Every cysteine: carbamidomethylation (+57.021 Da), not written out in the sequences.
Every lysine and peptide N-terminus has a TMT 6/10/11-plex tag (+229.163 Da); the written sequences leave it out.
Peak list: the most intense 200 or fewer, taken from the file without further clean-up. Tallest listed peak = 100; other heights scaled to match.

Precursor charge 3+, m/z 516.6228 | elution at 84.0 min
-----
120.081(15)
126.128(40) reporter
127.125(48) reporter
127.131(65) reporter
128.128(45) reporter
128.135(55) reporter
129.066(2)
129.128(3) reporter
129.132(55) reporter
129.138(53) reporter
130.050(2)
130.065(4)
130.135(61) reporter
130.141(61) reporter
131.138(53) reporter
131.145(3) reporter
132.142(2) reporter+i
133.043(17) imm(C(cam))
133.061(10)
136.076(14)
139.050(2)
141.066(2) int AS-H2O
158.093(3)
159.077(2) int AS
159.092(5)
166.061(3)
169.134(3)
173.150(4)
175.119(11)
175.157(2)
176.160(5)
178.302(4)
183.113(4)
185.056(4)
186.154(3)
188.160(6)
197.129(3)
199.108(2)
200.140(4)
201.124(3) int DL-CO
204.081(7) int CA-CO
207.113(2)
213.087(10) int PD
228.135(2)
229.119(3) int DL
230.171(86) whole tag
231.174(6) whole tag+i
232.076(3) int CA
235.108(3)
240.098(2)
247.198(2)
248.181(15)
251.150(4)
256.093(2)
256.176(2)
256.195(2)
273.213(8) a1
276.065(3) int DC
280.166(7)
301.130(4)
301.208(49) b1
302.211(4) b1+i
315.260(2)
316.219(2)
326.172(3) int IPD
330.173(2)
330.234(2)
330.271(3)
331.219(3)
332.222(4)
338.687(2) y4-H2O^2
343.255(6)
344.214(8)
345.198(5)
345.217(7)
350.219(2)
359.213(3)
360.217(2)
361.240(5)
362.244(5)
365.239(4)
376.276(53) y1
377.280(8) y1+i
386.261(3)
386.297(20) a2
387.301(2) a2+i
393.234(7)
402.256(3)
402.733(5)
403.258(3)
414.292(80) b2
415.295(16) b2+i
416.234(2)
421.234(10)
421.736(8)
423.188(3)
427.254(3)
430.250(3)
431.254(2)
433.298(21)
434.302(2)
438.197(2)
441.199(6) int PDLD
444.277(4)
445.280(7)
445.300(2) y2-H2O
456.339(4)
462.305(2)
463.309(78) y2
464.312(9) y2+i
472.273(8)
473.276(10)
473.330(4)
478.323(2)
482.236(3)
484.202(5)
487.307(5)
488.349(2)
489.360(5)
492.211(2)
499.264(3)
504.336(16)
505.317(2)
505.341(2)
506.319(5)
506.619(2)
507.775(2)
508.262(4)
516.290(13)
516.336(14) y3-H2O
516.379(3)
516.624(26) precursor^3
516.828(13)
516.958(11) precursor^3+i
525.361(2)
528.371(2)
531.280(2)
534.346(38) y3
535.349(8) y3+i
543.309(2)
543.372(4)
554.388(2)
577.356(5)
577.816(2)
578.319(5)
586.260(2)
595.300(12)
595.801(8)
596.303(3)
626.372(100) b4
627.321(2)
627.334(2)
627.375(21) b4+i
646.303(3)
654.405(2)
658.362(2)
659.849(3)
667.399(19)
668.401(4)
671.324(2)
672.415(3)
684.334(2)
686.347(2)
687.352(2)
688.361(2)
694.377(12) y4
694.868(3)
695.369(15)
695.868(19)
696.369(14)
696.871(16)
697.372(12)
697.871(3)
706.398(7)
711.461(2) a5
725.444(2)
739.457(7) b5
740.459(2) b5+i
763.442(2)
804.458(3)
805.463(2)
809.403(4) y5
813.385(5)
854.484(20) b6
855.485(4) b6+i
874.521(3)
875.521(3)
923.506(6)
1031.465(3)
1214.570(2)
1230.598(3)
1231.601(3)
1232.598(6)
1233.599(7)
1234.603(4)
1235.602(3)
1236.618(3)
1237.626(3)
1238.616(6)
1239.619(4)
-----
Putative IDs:
1. AIPDLDCASK 99%
PTMs: only the fixed ones; Calculated monoisotopic mass: 1546.8431 Da; Error: +2.3 ppm; Intensity explained: 65%; Backbone bonds with an ion: 8 of 9; From protein: SRC kinase signaling inhibitor 1 (Srcin1, Q9QWI6)

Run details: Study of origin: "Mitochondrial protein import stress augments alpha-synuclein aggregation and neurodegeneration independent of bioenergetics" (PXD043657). organism=Mus musculus. Sample details: material: spinal cord, Triton X-100 insoluble fraction; extract: 0.5% Triton X-100 insoluble fraction. The digesting enzyme was trypsin. What were the spectra measured on? Orbitrap Fusion Lumos.